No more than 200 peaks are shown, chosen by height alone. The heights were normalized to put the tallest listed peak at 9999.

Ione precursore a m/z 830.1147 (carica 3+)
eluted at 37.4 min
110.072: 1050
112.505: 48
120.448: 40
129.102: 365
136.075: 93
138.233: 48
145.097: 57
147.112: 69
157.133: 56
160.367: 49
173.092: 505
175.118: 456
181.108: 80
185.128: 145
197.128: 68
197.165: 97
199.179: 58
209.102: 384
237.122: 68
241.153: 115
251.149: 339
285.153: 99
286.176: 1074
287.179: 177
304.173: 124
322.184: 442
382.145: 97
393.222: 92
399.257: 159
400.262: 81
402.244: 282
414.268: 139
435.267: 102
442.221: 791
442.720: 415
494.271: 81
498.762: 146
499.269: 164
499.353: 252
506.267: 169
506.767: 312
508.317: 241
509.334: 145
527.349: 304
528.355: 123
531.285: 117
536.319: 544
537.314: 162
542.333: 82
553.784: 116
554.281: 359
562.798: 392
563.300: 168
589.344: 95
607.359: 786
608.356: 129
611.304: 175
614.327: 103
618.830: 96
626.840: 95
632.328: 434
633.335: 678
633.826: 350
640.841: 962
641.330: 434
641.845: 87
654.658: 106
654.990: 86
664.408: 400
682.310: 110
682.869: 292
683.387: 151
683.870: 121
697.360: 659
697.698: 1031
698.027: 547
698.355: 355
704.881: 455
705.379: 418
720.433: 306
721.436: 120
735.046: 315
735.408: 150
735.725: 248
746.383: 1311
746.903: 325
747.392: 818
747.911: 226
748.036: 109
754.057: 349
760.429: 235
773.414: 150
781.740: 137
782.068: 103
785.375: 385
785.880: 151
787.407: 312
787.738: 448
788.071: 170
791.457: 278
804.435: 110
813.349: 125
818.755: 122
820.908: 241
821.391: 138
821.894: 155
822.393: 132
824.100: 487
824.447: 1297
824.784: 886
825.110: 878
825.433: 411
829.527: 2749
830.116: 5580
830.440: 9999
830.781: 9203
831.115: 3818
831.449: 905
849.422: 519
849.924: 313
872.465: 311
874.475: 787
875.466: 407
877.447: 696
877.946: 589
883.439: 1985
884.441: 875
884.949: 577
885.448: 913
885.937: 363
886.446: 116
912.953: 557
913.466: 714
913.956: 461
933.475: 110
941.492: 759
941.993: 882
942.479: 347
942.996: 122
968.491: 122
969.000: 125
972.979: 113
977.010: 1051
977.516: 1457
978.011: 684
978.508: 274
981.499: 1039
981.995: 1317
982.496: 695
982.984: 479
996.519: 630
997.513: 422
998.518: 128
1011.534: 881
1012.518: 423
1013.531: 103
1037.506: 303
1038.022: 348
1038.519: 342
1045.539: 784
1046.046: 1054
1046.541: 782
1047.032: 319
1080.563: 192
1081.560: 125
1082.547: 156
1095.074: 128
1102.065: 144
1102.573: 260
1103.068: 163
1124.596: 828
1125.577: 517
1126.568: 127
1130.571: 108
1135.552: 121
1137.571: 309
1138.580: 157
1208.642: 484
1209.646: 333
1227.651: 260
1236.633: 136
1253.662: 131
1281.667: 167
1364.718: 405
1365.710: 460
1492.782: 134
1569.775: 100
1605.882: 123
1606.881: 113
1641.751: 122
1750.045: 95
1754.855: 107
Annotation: 175.118 is y1 +R, 402.244 is y3 +NI, 531.285 is y4 +E, 632.328 is y5 +T, 746.383 is y6 +N, 883.439 is y7 +H, 442.221 is y7²⁺, 996.519 is y8 +I, 498.762 is y8²⁺, 1124.596 is y9 +Q, 562.798 is y9²⁺, 640.841 is y11²⁺ +GV, 1569.775 is y14 +SSD, 785.375 is y14²⁺, 820.908 is y15²⁺ +A, 877.447 is y16²⁺ +L, 912.953 is y17²⁺ +A, 981.499 is y18²⁺ +H, 1038.022 is y19²⁺ +L, 787.407 is y22³⁺ +TAL, 414.268 is b4, 527.349 is b5 +L, 664.408 is b6 +H, 1208.642 is b12, 633.335 is b13²⁺ +G, 1364.718 is b14 +V, 682.869 is b14²⁺, 1492.782 is b15 +Q, 746.903 is b15²⁺, 1605.882 is b16 +I, 614.327 is y5-H2O, 553.784 is y9-H2O²⁺, 554.281 is y9-NH3²⁺, 972.979 is y18-NH3²⁺, 509.334 is b5-H2O, 824.100 is precursor-H2O³⁺, 824.447 is precursor-NH3³⁺, 285.153 is internal GVQ, 286.176 is internal TAL, 322.184 is internal LHA, 393.222 is internal HALA, 399.257 is internal TALL, 435.267 is internal ALLH, 110.072 is immonium H, 287.179 is internal TAL M+1, 400.262 is internal TALL M+1, 442.720 is y7²⁺ M+1, 528.355 is b5 M+1, 563.300 is y9²⁺ M+1, 747.392 is y6 M+1, 785.880 is y14²⁺ M+1, 787.738 is y22³⁺ M+1, 788.071 is y22³⁺ M+2, 824.784 is precursor-NH3³⁺ M+1, 877.946 is y16²⁺ M+1, 884.441 is y7 M+1, 885.448 is y7 M+2, 886.446 is y7 M+3, 981.995 is y18²⁺ M+1, 982.496 is y18²⁺ M+2, 1038.519 is y19²⁺ M+1, 1209.646 is b12 M+1, 1365.710 is b14 M+1, 1606.881 is b16 M+1
Plausible peptides:
1. KTALLHALASSDGVQIHNTENIR (99%)
Modifications: none
Error: +1.2 ppm
Explained intensity: 31%
Observed mass: 2487.322 Da
Residues the ladder does not order: T2-L4, S10-D12, N21-I22

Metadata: Sample: Homo sapiens. The technique used to fragment the peptides was HCD.